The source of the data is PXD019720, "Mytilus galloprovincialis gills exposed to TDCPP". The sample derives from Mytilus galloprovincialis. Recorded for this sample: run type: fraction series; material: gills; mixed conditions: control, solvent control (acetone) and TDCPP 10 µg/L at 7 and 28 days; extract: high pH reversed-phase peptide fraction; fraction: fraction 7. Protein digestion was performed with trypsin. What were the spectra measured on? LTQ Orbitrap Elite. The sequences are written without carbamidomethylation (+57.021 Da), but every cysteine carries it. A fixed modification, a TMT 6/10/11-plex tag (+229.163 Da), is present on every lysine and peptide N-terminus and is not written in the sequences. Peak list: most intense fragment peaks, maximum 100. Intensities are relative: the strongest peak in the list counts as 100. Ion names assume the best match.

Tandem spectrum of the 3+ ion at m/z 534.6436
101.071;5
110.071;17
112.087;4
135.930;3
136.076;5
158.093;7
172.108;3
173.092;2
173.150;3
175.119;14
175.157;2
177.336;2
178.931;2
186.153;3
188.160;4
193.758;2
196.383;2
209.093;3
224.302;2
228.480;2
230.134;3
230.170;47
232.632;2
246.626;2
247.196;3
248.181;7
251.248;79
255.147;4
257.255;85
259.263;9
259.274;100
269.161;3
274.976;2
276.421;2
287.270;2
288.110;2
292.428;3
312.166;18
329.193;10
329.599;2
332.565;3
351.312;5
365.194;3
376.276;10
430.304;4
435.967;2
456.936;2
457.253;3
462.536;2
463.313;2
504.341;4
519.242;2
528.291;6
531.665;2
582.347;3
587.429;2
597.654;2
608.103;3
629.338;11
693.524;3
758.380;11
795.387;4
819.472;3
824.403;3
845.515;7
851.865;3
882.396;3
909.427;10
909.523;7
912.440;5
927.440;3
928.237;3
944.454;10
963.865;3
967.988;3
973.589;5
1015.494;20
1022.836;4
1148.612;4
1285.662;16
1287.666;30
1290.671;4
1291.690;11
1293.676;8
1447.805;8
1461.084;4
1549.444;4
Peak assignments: 175.119 -> y1, 329.193 -> y3, 457.253 -> y4, 528.291 -> y5, 629.338 -> y6, 758.380 -> y7, 944.454 -> y8, 1015.494 -> y9, 587.429 -> b1, 973.589 -> b4, 158.093 -> y1-NH3, 312.166 -> y3-NH3, 927.440 -> y8-NH3, 101.071 -> imm(Q), 112.087 -> imm(R-NH3), 230.170 -> whole tag
Likeliest peptide: KAWETAQPGR - 99%
PTMs: only the fixed ones; Theoretical neutral mass: 1600.9091 Da; Matched intensity: 24%; Backbone bonds with an ion: 8 of 9; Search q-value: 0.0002; From protein: Androglobin (MGAL_10B065436, A0A8B6EPP0); Species: Mytilus galloprovincialis; Neutral mass: 1600.909 Da